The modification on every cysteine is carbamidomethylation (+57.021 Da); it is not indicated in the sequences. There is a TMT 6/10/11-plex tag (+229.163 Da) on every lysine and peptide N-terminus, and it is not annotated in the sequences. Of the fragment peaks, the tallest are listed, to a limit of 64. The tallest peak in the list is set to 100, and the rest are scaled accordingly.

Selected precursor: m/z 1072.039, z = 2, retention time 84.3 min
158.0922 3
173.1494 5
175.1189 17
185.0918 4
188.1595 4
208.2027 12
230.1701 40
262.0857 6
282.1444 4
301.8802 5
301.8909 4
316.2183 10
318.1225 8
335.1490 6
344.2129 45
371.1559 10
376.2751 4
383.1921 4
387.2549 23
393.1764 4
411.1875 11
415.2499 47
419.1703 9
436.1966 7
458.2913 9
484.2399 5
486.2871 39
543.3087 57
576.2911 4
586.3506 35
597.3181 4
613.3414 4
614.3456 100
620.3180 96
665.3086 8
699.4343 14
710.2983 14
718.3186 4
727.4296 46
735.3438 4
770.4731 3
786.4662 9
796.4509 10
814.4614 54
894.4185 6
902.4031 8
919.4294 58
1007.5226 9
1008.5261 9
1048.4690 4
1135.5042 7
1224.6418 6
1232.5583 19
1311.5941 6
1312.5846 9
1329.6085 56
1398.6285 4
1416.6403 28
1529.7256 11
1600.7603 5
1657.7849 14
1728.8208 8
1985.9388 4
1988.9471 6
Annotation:
175.12 y1
335.15 y2
436.20 y3
620.32 y5
735.34 y6
919.43 y8
1048.47 y9
1135.50 y10
1232.56 y11
1329.61 y12
665.31 y12^2+
1416.64 y13
1529.73 y14
1600.76 y15
1657.78 y16
1728.82 y17
344.21 b1
415.25 b2
486.29 b3
543.31 b4
614.35 b5
727.43 b6
814.46 b7
1224.64 b11
158.09 y1-NH3
318.12 y2-NH3
419.17 y3-NH3
718.32 y6-NH3
902.40 y8-NH3
1311.59 y12-H2O
1312.58 y12-NH3
1398.63 y13-H2O
597.32 b5-NH3
796.45 b7-H2O
316.22 a1
387.25 a2
458.29 a3
586.35 a5
699.43 a6
786.47 a7
185.09 int SP
262.09 int TC
282.14 int SPP
371.16 int PSDA
411.19 int PPSE
484.24 int PSDAI
230.17 whole tag
Best match: NAAGAISPPSEPSDAITCR
Conf.: very strong, 99%
Close rivals: none
Mods: only the fixed ones; Formula: C86[13C]4H148N25[15N]O32S; Explained intensity: 91%; Bond coverage: 16 of 18; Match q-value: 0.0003; Protein match: Titin (Ttn, A2ASS6); Observed mass: 2142.063 Da; Residues the ladder does not order: P12-S13, A15-I16

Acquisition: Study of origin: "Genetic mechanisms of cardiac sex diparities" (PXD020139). This sample is of Mus musculus origin. The protease used was trypsin. For these measurements the instrument was Q Exactive HF and fragmentation was done by HCD.